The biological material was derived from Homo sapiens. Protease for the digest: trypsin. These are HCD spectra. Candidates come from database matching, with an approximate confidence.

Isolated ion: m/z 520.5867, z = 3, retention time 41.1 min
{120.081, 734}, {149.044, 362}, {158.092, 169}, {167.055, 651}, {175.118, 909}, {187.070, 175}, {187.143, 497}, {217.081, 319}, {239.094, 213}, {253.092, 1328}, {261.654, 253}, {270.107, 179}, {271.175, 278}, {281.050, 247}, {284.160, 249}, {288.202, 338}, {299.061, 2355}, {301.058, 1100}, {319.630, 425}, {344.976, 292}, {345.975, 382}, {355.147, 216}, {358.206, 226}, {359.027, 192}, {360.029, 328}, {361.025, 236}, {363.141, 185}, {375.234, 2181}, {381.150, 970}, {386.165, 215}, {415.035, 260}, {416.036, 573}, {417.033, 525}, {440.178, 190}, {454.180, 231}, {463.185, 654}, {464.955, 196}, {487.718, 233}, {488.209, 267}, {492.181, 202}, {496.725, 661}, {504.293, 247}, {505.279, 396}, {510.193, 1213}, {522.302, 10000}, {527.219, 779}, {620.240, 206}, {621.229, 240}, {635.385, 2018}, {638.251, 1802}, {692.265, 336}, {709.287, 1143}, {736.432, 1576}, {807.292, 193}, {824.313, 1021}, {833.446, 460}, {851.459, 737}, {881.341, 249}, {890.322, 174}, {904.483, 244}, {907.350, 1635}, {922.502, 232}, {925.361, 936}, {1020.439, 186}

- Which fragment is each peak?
  Imm-F 120.081; y1-NH3 158.092; y1 175.118; int AN[+0.9840] 187.070; int N[+0.9840]T 217.081; b2 253.092; y4^2+ 261.654; y2-NH3 271.175; y2 288.202; b5^2+ 319.630; b6^2+ 355.147; y3-NH3 358.206; b3-H2O 363.141; y3 375.234; b3 381.150; int QEQ 386.165; b8-H2O^2+ 454.180; b8^2+ 463.185; b4-H2O 492.181; y4-H2O 504.293; y4-NH3 505.279; b4 510.193; y4 522.302; b5-H2O 620.240; b5-NH3 621.229; y5 635.385; b5 638.251; b6-NH3 692.265; b6 709.287; y6 736.432; b7-NH3 807.292; b7 824.313; y7-H2O 833.446; y7 851.459; y8-H2O 904.483; b8-H2O 907.350; y8 922.502; b8 925.361; b9-H2O 1020.439

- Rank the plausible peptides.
  #1 DHQEQAN[+0.9840]TIFSLR [0.99]